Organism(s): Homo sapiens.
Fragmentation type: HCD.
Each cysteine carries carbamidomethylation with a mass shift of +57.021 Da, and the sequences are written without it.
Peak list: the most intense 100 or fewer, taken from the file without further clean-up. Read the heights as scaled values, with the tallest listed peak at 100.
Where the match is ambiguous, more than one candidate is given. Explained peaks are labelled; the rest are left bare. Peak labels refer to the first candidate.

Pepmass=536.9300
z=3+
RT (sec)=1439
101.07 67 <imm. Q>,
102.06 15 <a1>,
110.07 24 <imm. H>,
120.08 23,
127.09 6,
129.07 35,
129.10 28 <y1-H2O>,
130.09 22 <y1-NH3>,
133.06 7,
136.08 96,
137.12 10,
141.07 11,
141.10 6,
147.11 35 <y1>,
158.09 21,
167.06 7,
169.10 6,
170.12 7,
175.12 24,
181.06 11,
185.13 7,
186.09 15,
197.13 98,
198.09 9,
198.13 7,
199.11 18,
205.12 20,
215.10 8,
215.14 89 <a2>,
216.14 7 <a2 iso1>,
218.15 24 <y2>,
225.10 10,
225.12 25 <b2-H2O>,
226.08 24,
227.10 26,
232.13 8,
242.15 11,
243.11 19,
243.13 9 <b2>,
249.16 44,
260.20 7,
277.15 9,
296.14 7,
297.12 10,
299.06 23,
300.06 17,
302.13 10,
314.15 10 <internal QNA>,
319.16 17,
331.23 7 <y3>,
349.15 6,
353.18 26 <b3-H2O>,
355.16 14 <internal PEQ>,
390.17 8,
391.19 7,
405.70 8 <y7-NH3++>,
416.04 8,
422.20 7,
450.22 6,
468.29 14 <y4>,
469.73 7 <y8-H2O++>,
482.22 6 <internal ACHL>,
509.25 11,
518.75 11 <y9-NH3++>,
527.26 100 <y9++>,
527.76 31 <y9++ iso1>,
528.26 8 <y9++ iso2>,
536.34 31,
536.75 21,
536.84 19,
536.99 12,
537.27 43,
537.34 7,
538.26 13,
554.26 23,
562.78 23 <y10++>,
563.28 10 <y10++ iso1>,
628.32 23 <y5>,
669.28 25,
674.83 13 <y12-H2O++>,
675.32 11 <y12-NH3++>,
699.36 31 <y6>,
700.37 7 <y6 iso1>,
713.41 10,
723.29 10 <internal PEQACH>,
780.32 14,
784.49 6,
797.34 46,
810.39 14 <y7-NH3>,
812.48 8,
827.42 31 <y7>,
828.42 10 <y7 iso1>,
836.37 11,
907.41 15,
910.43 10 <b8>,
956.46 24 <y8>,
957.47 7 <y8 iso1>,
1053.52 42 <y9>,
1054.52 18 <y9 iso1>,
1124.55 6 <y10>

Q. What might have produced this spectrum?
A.
- EIQNAPEQACHLAK (near certain)

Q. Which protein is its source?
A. 14-3-3 protein gamma (YWHAG, P61981), residues 185 to 198.